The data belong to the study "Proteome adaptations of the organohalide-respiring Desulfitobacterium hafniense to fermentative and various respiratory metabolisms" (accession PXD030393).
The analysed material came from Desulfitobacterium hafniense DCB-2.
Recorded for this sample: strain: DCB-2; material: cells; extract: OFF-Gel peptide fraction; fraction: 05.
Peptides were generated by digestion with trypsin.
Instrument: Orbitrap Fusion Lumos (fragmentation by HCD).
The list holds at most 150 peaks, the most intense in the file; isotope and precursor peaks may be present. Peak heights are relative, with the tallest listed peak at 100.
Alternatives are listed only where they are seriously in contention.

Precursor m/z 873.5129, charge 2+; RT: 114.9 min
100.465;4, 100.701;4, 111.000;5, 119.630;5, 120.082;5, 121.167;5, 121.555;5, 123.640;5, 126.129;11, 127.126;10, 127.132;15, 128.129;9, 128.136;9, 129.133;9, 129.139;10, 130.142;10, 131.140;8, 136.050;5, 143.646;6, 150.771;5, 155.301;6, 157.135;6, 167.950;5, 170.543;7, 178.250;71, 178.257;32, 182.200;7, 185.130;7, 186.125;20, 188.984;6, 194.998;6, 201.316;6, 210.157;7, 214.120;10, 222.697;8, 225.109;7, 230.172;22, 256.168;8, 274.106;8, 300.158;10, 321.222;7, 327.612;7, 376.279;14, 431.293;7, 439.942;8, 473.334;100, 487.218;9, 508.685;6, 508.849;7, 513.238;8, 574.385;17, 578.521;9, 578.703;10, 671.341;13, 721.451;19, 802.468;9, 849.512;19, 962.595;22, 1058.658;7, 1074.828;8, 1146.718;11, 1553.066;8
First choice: NVSDALAILQFTPK[TMT6plex]
Match probability: 99%
Modified residues: a TMT 6/10/11-plex tag on K14
Calculated monoisotopic mass: 1744.9926 Da
Precursor error: +10.7 ppm
Share of listed intensity explained: 58%
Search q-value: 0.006
Protein's organism: Desulfitobacterium hafniense
Stretches of unproven order: N1-V2, S3-A5
Fragment matches:
* 473.334 = y2
* 230.172 = intact tag
* 962.595 = y6
* 186.125 = a2
* 721.451 = y4
* 849.512 = y5
* 574.385 = y3
* 127.132 = reporter ion
* 376.279 = y1
* 671.341 = b7
* 1146.718 = y8
* 126.129 = reporter ion
* 214.120 = b2
* 127.126 = reporter ion
* 130.142 = reporter ion
* 300.158 = int(DAL)
* 129.139 = reporter ion
* 128.129 = reporter ion
* 129.133 = reporter ion
* 487.218 = b5
* 128.136 = reporter ion
* 274.106 = int(SDA)
* 131.140 = reporter ion
* 256.168 = int(ALA)
* 1058.658 = y7-NH3
* 185.130 = int(AL)
* 157.135 = int(AL-CO)
* 120.082 = immonium F